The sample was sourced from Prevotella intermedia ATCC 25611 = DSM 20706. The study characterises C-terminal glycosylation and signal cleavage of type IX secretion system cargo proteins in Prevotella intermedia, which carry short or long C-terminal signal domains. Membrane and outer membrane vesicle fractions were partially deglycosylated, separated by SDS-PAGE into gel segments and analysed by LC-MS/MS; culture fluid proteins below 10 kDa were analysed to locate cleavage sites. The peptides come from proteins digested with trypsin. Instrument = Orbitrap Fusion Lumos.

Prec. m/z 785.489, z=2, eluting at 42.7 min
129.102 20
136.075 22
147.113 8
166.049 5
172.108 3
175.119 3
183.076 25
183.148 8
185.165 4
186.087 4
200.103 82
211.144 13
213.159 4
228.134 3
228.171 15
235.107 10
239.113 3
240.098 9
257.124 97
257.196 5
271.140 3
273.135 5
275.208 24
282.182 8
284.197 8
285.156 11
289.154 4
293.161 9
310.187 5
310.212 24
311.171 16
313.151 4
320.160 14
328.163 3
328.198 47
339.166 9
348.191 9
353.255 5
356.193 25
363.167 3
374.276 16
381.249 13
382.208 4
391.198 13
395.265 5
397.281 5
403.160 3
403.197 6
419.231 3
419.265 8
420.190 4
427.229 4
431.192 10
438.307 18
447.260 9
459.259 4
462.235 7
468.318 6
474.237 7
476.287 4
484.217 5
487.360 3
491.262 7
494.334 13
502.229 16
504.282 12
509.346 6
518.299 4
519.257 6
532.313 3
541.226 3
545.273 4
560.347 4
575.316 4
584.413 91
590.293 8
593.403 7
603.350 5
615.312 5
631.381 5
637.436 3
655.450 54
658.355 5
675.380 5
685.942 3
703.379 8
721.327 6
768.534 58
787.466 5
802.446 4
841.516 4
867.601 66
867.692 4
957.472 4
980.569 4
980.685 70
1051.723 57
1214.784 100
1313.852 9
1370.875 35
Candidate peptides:
1. AQGVYALVIAPIVKK [very high, 99%]
Modified residues: none
Calculated monoisotopic mass: 1568.9654 Da
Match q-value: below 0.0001
Measured neutral mass: 1568.963 Da
Residues whose order the peaks leave open: A1-Q2
Peak identities: [(129.102, "y(1)-H2O"), (136.075, "imm. Y"), (147.113, "y(1)"), (172.108, "a(2)"), (183.076, "b(2)-NH3"), (183.148, "int PI-CO"), (185.165, "int LV-CO"), (186.087, "int QG"), (200.103, "b(2)"), (211.144, "int PI"), (213.159, "int LV"), (228.171, "int VK"), (235.107, "int YA"), (239.113, "b(3)-H2O"), (240.098, "b(3)-NH3"), (257.124, "b(3)"), (257.196, "y(2)-H2O"), (275.208, "y(2)"), (282.182, "int IAP"), (284.197, "int ALV"), (285.156, "int QGV"), (310.212, "int PIV"), (320.160, "int GVY"), (328.198, "a(4)"), (339.166, "b(4)-NH3"), (348.191, "int YAL"), (356.193, "b(4)"), (374.276, "y(3)"), (381.249, "int VIAP"), (391.198, "int GVYA"), (395.265, "int IAPI"), (397.281, "int ALVI"), (438.307, "int PIVK"), (447.260, "int VYAL"), (487.360, "y(4)"), (491.262, "a(5)"), (502.229, "b(5)-NH3"), (519.257, "b(5)"), (584.413, "y(5)"), (590.293, "b(6)"), (655.450, "y(6)"), (675.380, "a(7)"), (685.942, "y(13)(2+)"), (703.379, "b(7)"), (768.534, "y(7)"), (802.446, "b(8)"), (867.601, "y(8)"), (980.685, "y(9)"), (1051.723, "y(10)"), (1214.784, "y(11)"), (1313.852, "y(12)"), (1370.875, "y(13)")]